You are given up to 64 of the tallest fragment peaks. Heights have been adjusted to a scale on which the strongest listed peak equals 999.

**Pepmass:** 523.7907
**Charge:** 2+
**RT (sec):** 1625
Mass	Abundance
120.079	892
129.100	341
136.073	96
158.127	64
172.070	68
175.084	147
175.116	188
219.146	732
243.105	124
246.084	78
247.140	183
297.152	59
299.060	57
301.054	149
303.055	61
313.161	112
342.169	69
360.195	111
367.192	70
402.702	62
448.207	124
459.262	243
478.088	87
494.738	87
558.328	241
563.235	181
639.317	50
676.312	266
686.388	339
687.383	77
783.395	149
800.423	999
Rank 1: FVNGAVVGQR
Estimated confidence: very strong
Modifications: none
Chemical formula: C46H75N15O13
Bonds covered: 6 of 9
Precursor neutral mass: 1045.567 Da
Order not shown by the fragments: F1-V2, G4-A5, G8-Q9
Identified fragments:
m/z 800.42: y8
m/z 120.08: imm. F
m/z 219.15: a2
m/z 686.39: y7
m/z 459.26: y4
m/z 558.33: y5
m/z 175.12: y1
m/z 247.14: b2
m/z 783.40: y8-NH3
m/z 243.11: int. NGA
m/z 360.20: y3
m/z 172.07: int. NG

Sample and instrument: The sample comes from Arabidopsis thaliana. Enzyme used for proteolysis: trypsin. Setup: Orbitrap Exploris 480, HCD.